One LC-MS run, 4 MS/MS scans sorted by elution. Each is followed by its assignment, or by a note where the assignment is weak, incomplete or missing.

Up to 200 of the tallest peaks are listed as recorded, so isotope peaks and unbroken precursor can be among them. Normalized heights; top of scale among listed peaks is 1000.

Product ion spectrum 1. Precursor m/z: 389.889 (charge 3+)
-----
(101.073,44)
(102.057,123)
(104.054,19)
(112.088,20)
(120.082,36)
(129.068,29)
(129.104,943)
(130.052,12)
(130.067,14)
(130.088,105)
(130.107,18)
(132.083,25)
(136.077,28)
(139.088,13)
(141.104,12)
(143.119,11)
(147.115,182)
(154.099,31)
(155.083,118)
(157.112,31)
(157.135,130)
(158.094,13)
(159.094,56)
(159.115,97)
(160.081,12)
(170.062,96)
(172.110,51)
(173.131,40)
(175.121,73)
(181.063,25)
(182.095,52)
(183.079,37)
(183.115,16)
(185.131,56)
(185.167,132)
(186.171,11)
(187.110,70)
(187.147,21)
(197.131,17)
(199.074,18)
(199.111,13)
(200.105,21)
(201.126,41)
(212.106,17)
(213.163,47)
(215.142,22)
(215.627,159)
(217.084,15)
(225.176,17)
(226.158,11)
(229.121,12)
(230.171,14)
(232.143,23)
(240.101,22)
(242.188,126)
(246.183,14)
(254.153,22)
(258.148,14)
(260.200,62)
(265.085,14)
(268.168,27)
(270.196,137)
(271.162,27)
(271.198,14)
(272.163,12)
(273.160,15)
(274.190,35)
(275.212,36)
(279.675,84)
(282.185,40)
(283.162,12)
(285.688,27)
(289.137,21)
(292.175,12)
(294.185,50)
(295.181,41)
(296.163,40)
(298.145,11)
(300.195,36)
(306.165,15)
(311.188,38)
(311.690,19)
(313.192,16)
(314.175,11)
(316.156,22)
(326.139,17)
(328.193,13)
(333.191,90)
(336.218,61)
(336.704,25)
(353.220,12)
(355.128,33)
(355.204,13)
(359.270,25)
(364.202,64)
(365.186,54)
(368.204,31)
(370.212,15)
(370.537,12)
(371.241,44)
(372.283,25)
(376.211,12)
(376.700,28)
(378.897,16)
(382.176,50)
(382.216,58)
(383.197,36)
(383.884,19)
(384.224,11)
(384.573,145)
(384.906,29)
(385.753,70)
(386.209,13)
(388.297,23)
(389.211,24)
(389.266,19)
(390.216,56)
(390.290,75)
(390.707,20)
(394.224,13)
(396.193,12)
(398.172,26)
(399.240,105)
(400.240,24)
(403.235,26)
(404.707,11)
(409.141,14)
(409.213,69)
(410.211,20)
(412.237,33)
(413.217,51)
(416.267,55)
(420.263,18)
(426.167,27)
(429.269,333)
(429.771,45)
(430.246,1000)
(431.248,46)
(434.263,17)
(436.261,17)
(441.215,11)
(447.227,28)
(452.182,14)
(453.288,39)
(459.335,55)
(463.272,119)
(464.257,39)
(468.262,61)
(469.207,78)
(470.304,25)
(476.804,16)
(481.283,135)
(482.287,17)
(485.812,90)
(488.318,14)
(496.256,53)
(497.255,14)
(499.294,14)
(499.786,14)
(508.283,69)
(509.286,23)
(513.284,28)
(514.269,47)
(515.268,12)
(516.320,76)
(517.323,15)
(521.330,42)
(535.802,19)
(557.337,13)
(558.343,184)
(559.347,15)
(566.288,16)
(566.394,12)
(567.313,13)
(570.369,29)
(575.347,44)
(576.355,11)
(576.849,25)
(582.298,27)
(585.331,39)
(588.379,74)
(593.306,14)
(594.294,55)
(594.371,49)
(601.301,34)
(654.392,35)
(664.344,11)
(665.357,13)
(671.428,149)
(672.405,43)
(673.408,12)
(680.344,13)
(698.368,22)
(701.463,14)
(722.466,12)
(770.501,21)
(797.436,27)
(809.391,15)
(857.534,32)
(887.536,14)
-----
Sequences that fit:
  RIEN[Ammonia-loss]PSEVLK (0.35)
Ion assignments:
ion	m/z
y1 +K	147.115
y2 +L	260.200
y3 +V	359.270
y4 +E	488.318
y5 +S	575.347
y6 +P	672.405
y6++	336.704
b2 +RI	270.196
b3 +E	399.240
b4 +N[Ammonia-loss]	496.256
b5 +P	593.306
b6 +S	680.344
b7 +E	809.391
y1-H2O	129.104
y1-NH3	130.088
y2-H2O	242.188
y4-H2O	470.304
y5-H2O	557.337
y6-H2O	654.392
y6-NH3++	328.193
y7-H2O++	376.211
y7-NH3++	376.700
b3-NH3	382.216
b7-H2O++	396.193
a3	371.241
a4	468.262
prec-H2O+++	383.884
imm(E)	102.057
imm(R-NH3)	112.088
b2 13C	271.198
b3 13C	400.240
b4 13C	497.255
y5 13C	576.355
y6 13C	673.408

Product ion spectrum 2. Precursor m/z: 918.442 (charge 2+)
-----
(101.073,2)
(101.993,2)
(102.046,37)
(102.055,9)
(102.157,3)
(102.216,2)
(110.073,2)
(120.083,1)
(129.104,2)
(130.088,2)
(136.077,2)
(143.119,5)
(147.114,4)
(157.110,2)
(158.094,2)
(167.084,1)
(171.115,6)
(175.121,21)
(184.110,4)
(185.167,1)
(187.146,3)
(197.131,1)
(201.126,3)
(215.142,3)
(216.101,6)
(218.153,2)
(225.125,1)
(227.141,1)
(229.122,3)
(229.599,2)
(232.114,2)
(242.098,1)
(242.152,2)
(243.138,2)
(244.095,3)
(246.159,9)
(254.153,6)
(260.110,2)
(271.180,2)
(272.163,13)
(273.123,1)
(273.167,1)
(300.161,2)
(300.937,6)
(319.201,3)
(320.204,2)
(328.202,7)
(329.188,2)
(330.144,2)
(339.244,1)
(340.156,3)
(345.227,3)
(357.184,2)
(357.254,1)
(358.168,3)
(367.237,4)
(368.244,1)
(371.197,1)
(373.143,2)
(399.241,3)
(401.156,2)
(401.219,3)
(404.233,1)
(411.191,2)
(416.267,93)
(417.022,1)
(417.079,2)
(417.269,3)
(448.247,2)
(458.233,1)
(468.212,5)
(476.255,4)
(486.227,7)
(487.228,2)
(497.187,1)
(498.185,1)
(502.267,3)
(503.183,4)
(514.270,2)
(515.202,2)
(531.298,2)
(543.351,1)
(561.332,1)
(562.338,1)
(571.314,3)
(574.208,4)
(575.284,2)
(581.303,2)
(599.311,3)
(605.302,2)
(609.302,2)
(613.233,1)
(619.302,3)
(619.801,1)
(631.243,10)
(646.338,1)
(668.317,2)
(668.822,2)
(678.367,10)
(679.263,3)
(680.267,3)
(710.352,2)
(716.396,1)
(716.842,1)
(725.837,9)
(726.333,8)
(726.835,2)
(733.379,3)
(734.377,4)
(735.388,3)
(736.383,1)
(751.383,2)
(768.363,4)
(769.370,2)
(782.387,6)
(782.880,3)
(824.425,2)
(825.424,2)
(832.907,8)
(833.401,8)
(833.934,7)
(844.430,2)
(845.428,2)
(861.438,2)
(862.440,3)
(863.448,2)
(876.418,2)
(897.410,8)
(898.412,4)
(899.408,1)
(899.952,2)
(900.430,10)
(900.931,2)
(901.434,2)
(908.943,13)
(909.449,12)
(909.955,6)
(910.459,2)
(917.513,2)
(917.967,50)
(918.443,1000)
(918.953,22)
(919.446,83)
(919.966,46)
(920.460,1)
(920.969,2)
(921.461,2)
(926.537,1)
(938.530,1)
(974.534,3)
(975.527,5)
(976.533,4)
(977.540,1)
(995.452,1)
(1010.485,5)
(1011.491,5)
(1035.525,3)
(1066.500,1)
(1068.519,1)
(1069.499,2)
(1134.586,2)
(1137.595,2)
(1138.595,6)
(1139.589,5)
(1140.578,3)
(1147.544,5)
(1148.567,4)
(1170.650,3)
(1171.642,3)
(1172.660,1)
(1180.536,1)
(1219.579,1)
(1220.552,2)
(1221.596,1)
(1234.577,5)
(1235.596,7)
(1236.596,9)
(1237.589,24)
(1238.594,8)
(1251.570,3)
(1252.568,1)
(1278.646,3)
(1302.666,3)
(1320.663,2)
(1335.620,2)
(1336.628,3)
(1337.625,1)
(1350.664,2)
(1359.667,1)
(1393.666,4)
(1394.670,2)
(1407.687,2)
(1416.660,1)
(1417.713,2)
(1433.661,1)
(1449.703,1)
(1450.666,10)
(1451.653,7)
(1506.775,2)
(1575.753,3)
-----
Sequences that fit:
  ELDAGLPATQETFNSN[Deamidated]K (0.20)
  ELDAGLPATQ[Deamidated]ETFNSNK (0.15)
  ELDAGLPATQETFN[Deamidated]SNK (0.05)
Too few site-determining ions to place the modification firmly.
Ion assignments (first sequence):
ion	m/z
y1 +K	147.114
y9	1069.499
y11 +PA	1237.589
y11++	619.302
y12 +L	1350.664
y13 +G	1407.687
b2 +EL	243.138
b3 +D	358.168
b5 +AG	486.227
b6 +L	599.311
y1-H2O	129.104
y1-NH3	130.088
y11-H2O	1219.579
y11-NH3	1220.552
y15-H2O	1575.753
b2-H2O	225.125
b3-H2O	340.156
b4-H2O	411.191
b5-H2O	468.212
b6-H2O	581.303
a1	102.055
a2	215.142
a5	458.233
a6	571.314
imm(Q)	101.073
imm(F)	120.083
b5 13C	487.228
y11++ 13C	619.801
y11 13C	1238.594

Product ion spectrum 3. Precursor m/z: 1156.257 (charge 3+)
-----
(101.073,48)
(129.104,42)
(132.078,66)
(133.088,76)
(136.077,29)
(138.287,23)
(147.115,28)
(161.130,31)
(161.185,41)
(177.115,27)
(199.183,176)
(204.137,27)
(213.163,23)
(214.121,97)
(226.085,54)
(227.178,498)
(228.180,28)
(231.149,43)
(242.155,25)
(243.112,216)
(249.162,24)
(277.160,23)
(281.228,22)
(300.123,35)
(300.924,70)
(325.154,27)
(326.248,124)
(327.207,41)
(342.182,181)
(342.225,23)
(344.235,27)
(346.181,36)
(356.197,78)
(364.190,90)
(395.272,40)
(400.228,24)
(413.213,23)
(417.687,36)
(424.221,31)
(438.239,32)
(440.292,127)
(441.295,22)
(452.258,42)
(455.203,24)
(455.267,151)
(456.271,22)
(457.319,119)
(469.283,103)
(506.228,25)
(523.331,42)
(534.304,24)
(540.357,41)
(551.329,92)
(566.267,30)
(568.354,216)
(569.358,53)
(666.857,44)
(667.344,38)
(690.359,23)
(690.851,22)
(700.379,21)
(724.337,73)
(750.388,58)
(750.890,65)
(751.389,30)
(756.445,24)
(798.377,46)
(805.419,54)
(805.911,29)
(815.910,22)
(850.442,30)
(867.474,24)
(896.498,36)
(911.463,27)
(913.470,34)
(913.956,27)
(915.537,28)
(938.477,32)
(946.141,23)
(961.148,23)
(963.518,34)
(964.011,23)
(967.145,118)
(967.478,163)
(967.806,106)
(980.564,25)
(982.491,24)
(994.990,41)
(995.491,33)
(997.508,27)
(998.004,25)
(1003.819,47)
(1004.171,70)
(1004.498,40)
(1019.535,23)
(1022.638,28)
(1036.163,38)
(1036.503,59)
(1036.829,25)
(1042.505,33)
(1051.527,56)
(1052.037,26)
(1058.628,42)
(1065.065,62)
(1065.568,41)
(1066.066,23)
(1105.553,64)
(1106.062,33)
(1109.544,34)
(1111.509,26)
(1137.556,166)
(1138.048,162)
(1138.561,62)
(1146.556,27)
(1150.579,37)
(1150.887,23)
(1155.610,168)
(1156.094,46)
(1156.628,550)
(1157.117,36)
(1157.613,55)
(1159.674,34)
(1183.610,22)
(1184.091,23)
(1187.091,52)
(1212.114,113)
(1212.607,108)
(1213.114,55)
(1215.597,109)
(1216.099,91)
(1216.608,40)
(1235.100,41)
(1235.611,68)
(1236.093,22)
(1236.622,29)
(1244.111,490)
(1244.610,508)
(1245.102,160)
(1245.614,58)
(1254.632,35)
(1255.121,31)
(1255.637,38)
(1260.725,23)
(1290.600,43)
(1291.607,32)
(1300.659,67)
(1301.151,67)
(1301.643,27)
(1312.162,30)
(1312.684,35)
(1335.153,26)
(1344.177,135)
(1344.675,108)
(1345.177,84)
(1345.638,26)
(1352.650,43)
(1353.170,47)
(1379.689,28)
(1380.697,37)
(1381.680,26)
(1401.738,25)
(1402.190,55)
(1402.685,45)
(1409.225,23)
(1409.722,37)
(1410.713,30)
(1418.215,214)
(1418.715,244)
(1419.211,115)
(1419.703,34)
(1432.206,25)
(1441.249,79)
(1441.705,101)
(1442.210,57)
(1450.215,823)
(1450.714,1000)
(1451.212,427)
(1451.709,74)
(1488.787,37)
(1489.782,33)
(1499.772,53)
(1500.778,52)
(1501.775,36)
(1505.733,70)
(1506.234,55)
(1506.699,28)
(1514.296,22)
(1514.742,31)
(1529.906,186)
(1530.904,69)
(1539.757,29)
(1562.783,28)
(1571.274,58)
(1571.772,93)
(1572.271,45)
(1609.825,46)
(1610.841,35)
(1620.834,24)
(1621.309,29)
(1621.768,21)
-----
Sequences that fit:
  ILVNQPDSIGGVGDIYTDAM[Oxidation]RPSLTLGTGSW[Dioxidation]GK (0.85)
Ion assignments:
ion	m/z
y1 +K	147.115
y2 +G	204.137
y5 +GSW[Dioxidation]	566.267
y7 +GT	724.337
y9 +TL	938.477
y15	1609.825
y15++	805.419
y18++ +YTD	994.990
y19++ +I	1051.527
y21++ +GD	1137.556
y22++ +V	1187.091
y23++ +G	1215.597
y24++ +G	1244.111
y25++ +I	1300.659
y26++ +S	1344.177
y28++ +PD	1450.215
y30++ +NQ	1571.274
b2 +IL	227.178
b3 +V	326.248
b4 +N	440.292
b5 +Q	568.354
b8 +PDS	867.474
b9 +I	980.564
y1-H2O	129.104
y6-H2O++	325.154
y19-CH4SO++	1019.535
y21-CH4SO++	1105.553
y23-CH4SO++	1183.610
y24-CH4SO++	1212.114
y24-H2O++	1235.100
y24-NH3++	1235.611
y26-H2O++	1335.153
y28-CH4SO++	1418.215
y28-NH3++	1441.705
y29-NH3++	1505.733
b5-NH3	551.329
b8-NH3	850.442
b9-NH3	963.518
b30-H2O++	1514.296
a2	199.183
a5	540.357
prec-NH3+++	1150.579
internal LV	213.163
internal VN	214.121
internal NQ	243.112
internal IY-CO	249.162
internal IY	277.160
internal PDS	300.123
internal LVN	327.207
internal VNQ	342.182
internal LVNQ	455.267
imm(Q)	101.073
imm(Y)	136.077
b2 13C	228.180
b4 13C	441.295
internal LVNQ 13C	456.271
b5 13C	569.358
y18++ 13C	995.491
y19++ 13C	1052.037
y21-CH4SO++ 13C	1106.062
y24-CH4SO++ 13C	1212.607
y24-CH4SO++ 13C2	1213.114
y23++ 13C	1216.099
y23++ 13C2	1216.608
y24++ 13C	1244.610
y24++ 13C2	1245.102
y24++ 13C3	1245.614
y25++ 13C	1301.151
y25++ 13C2	1301.643
y26++ 13C	1344.675
y26++ 13C2	1345.177
y28-CH4SO++ 13C	1418.715
y28-CH4SO++ 13C2	1419.211
y28-CH4SO++ 13C3	1419.703
y28-NH3++ 13C	1442.210
y28++ 13C	1450.714
y28++ 13C2	1451.212
y28++ 13C3	1451.709
y29-NH3++ 13C	1506.234
y30++ 13C	1571.772
y30++ 13C2	1572.271
y15 13C	1610.841

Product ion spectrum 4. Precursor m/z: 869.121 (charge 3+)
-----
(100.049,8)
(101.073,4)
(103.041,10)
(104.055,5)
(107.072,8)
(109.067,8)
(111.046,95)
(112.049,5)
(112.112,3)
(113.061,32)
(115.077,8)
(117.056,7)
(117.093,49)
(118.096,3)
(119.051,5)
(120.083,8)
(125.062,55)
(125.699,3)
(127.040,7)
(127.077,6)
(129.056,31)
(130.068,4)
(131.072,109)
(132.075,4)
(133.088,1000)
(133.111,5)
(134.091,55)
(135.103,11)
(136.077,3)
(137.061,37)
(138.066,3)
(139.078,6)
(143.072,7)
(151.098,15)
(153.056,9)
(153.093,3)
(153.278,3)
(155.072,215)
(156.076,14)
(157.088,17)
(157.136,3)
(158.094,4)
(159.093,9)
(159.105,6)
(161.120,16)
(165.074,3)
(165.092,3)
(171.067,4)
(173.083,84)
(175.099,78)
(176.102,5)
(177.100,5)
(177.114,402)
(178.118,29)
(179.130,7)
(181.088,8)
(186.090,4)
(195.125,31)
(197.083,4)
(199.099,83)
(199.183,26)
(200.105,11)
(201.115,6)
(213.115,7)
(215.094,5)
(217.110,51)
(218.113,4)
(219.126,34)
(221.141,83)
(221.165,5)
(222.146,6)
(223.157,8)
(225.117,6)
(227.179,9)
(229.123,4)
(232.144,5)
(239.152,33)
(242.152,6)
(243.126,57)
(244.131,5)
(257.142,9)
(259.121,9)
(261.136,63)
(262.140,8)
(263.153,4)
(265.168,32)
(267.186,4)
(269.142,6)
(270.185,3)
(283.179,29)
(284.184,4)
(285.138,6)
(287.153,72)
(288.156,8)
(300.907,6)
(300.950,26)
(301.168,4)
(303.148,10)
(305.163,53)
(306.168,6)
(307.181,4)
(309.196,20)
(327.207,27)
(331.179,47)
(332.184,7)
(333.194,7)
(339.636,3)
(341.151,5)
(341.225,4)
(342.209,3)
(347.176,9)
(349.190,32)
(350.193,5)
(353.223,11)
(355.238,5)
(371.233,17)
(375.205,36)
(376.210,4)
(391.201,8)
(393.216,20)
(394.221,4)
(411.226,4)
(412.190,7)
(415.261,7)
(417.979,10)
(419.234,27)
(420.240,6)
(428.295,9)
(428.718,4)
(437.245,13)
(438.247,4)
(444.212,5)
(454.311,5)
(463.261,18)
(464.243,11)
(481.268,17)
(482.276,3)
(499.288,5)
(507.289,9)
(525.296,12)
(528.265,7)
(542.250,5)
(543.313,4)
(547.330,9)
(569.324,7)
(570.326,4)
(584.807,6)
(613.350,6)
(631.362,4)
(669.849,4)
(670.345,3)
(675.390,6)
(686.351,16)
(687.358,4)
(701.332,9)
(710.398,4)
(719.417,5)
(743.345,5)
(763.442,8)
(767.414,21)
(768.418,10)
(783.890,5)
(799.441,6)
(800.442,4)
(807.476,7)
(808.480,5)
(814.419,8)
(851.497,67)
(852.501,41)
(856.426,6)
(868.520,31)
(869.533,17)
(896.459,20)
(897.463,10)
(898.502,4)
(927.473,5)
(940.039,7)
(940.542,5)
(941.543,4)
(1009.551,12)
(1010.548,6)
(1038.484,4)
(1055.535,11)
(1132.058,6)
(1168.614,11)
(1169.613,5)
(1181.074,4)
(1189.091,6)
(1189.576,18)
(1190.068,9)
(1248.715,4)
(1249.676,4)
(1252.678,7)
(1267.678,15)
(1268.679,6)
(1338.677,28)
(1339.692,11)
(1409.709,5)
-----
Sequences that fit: no reliable match

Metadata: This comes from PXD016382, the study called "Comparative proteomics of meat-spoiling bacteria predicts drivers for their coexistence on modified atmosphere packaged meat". Sample conditions: material: bacterial cells; medium: meat simulation medium; time: exponential growth phase. Digestion protease: trypsin. MS/MS on Q Exactive HF-X, fragmentation by HCD.